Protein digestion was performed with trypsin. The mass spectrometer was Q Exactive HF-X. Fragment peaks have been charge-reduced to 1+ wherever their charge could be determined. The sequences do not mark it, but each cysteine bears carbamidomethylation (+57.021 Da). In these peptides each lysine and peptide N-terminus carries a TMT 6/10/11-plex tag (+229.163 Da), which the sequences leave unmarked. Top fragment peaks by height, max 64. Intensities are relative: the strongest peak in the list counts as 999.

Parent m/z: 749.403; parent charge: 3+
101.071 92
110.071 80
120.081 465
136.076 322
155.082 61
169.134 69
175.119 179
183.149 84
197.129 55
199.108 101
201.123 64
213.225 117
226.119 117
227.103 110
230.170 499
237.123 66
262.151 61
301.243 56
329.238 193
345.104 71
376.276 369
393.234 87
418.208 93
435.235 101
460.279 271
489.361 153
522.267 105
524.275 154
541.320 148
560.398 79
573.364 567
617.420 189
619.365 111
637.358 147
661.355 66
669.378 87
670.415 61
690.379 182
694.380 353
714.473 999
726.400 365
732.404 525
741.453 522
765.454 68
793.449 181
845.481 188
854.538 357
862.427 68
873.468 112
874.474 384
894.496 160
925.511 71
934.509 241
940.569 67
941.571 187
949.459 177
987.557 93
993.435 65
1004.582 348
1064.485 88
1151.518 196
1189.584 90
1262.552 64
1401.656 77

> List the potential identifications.
MVIPALIQSDSGDSIEVSR, probability 0.98

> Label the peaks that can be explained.
immonium Q: 101.071
y1: 175.119
cleaved tag: 230.170
y4-NH3 2+: 237.123
y2: 262.151
b2: 460.279
b3: 573.364
b4: 670.415
y6: 690.379
b5: 741.453
b6: 854.538
y8: 862.427
y9: 949.459
y10: 1064.485
y11: 1151.518
y12-NH3: 1262.552

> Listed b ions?
b2, b3, b4, b5 and b6.

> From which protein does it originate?
HEAT repeat-containing protein 1 (HEATR1, Q9H583), residues 1352 to 1370.

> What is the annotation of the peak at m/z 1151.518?
The identity of the m/z 1151.518 peak is y11: the last 11 residues (SDSGDSIEVSR), charge 1+.